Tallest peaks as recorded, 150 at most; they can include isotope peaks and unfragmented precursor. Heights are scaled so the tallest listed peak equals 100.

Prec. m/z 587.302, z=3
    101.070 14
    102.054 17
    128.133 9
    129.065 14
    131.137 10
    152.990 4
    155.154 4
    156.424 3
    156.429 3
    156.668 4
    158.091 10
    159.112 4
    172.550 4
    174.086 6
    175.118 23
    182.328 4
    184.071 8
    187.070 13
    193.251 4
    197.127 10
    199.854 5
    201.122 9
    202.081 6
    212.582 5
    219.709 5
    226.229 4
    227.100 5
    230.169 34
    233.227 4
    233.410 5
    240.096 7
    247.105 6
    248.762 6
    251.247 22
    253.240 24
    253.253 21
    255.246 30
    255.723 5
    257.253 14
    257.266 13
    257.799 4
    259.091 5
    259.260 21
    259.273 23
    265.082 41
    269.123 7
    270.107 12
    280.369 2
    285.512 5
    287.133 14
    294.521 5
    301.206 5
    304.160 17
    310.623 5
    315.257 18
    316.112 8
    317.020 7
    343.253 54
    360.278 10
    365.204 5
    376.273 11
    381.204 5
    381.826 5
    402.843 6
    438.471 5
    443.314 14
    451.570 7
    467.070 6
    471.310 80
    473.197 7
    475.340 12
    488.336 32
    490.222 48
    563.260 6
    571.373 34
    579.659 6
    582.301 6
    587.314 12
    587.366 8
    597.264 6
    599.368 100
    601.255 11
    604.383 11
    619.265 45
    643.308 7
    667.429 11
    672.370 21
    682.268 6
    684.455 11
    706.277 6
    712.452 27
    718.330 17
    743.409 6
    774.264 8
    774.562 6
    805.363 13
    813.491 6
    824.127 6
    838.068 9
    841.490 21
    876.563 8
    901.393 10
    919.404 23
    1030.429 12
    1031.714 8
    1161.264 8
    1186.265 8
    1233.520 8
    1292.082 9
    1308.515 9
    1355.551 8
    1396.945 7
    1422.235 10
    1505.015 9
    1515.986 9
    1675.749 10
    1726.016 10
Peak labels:
b3: 599.368
b2: 471.310
b1: 343.253
y4: 490.222
y5: 619.265
intact tag: 230.169
a3: 571.373
b4: 712.452
y1: 175.118
y8: 919.404
b5: 841.490
a1: 315.257
y6: 718.330
y2: 304.160
Imm-E: 102.054
y2-NH3: 287.133
a2: 443.314
Imm-Q: 101.070
y7: 805.363
int(EG): 187.070
y9-H2O: 1030.429
y5-H2O: 601.255
a4: 684.455
y1-NH3: 158.091
y8-H2O: 901.393
tag reporter: 131.137
tag reporter: 128.133
int(EGE): 316.112
int(NS-H2O): 184.071
y4-NH3: 473.197
int(NS): 202.081
int(NS-CO): 174.086
int(EE): 259.091
Top candidate: [TMT6plex]-LQQLENSVEGEER
Posterior probability: 99%
Modified residues: a TMT 6/10/11-plex tag on the N-terminus | Chemical formula: C70[13C]4H123N20[15N]O28 | Monoisotopic mass: 1758.8951 Da | Intensity explained: 49% | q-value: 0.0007 | Source protein: Ribosome-binding protein 1 (MGAL_10B058790, A0A8B6CZE9) | Residues: 540-552 | Protein's organism: Mytilus galloprovincialis | Observed mass: 1758.884 Da | Order not shown by the fragments: G10-E11

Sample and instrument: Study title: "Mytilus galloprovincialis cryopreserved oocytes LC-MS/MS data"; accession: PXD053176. Sampled organism(s): Mytilus galloprovincialis. Sample details: material: oocytes; multiplexed conditions: seawater control, DMSO 1.5 M, ethylene glycol 1.5 M, each cryoprotectant with flash freezing or monitored slow freezing; fraction: 1. For digestion, trypsin was used. The mass spectrometer used for acquisition was LTQ Orbitrap Elite.